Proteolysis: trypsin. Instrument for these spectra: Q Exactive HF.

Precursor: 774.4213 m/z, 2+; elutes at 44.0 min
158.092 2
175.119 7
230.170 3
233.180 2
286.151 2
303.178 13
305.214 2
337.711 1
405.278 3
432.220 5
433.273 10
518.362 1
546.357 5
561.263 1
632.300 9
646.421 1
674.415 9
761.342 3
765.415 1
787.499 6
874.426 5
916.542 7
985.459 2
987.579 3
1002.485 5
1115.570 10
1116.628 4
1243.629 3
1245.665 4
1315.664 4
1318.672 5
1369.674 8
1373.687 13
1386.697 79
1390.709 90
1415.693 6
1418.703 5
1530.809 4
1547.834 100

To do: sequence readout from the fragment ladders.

The precursor, m/z 774.4213 with charge state 2+, has neutral mass 1546.828 Da.

y series, C-terminal residue first, counted from water plus a proton (19.018):
y1 175.119: +156.101 = R
y2 303.178: +128.059 = Q
y3 432.220: +129.042 = E
y4 561.263: +129.043 = E
y5 632.300: +71.037 = A
y6 761.342: +129.042 = E
y7 874.426: +113.084 = L/I
y8 1002.485: +128.059 = Q
y9 1115.570: +113.085 = L/I
Step from the last y ion to MH+: 432.27 = Q with the terminal +304.21

b fragments, read from the N-terminus, starting with one proton (1.007):
b1 433.273: +432.266 = Q with the terminal +304.21
b2 546.357: +113.084 = L/I
b3 674.415: +128.058 = Q
b4 787.499: +113.084 = L/I
b5 916.542: +129.043 = E
b6 987.579: +71.037 = A
b7 1116.628: +129.049 = E
b8 1245.665: +129.037 = E
Last b ion to MH+ minus water: 284.16 = maybe Q + R; order not shown

Peptide matched to the spectrum: [TMTpro]-QLQLEAEEQR, computed mass 1546.828 Da. The ladders do not distinguish L from I.

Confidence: almost certain, 99%
Matched peaks: p 1547.834, y2 303.178, b1 433.273, y9 1115.570, y5 632.300, b3 674.415, b5 916.542, y1 175.119, b4 787.499, y7 874.426, y8 1002.485, y3 432.220, b2 546.357, b8 1245.665, b7 1116.628, b6 987.579, y6 761.342, a1 405.278, y2-NH3 286.151, cleaved tag 305.214, y1-NH3 158.092, y8-NH3 985.459, p-H2O^2+ 765.415, a2 518.362, y4 561.263, a3 646.421